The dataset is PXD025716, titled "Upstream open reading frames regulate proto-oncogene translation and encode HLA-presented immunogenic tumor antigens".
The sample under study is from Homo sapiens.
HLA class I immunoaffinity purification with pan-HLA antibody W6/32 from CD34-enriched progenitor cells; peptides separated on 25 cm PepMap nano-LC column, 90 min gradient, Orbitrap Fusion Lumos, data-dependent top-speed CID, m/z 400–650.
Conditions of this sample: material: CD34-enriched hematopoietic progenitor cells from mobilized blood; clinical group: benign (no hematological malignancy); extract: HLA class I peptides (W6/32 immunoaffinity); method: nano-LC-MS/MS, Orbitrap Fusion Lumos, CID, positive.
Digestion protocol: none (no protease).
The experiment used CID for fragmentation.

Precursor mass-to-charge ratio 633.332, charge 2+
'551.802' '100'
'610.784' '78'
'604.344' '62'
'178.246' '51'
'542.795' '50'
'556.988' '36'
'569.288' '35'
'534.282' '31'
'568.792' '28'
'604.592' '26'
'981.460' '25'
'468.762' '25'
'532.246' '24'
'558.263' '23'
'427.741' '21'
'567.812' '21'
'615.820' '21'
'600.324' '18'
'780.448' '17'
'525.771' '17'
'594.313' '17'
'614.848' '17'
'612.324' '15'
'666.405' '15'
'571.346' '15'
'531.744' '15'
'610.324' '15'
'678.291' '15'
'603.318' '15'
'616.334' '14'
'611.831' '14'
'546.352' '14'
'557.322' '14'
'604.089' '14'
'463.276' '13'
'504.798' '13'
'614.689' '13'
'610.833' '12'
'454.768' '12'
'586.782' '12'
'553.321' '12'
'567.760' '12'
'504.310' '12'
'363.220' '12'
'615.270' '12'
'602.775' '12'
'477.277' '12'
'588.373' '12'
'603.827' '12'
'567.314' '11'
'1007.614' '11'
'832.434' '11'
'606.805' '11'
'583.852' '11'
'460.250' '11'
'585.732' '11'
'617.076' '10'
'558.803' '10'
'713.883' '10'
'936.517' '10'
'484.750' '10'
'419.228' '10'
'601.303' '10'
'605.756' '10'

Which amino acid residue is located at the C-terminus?
Y = tyrosine.

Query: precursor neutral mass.
(m/z − 1.00728) × 2 = 1264.649 Da.

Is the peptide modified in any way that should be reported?
The answer is no.

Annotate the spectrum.
363.22 -> b5(2+), 419.23 -> b6-17(2+), 427.74 -> b6(2+), 468.76 -> b7-17(2+), 477.28 -> b7(2+), 534.28 -> b8-17(2+), 542.80 -> b8(2+), 569.29 -> y8(2+), 571.35 -> b4-17, 588.37 -> b4, 678.29 -> y5, 936.52 -> b7-17, 981.46 -> y7

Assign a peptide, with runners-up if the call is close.
KRFRHEVMY
ID confidence: 99%

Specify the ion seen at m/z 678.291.
Ion: y5. m/z: 678.291. Corresponds to the last 5 residues (HEVMY), charge 1+.

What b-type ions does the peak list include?
b4, b5, b6, b7 and b8.

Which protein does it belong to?
Ubiquitin carboxyl-terminal hydrolase 20 (USP20, Q9Y2K6), residues 587 to 595.

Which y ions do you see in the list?
y5, y7 and y8.